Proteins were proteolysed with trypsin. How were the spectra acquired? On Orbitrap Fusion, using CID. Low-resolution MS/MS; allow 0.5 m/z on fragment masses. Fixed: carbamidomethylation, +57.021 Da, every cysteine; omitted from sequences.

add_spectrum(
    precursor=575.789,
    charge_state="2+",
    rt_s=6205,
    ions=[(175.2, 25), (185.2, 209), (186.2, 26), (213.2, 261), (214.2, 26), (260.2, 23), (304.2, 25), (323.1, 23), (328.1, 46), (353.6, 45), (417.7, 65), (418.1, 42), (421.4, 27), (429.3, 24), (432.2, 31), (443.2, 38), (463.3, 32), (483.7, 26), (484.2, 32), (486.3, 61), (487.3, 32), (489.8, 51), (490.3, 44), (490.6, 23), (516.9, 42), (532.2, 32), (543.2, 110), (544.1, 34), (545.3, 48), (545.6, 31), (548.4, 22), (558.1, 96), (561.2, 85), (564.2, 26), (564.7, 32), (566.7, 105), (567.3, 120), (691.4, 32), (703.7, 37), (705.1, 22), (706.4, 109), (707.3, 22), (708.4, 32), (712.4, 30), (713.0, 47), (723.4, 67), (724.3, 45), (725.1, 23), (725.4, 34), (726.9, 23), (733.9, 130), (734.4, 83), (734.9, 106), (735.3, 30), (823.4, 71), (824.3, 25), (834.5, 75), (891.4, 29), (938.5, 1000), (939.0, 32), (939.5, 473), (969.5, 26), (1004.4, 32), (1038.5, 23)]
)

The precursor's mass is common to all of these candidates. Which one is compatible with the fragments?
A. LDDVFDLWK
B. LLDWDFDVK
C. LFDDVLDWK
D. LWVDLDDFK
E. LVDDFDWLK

The answer is LVDDFDWLK, option E. Per candidate, the matched b and y ions number 5 for A, 1 for B, 3 for C, 1 for D and 11 for E.

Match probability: 0.99
Peak labels:
- y(7), 938.5
- b(2), 213.2
- a(2), 185.2
- precursor-H2O 2+, 566.7
- y(4), 561.2
- y(6), 823.4
- b(3), 328.1
- b(4), 443.2
- y(5), 708.4
- y(5)-NH3, 691.4
- b(8), 1004.4
- b(7), 891.4
- y(6) iso1, 824.3
- y(3)-NH3, 429.3
- y(2), 260.2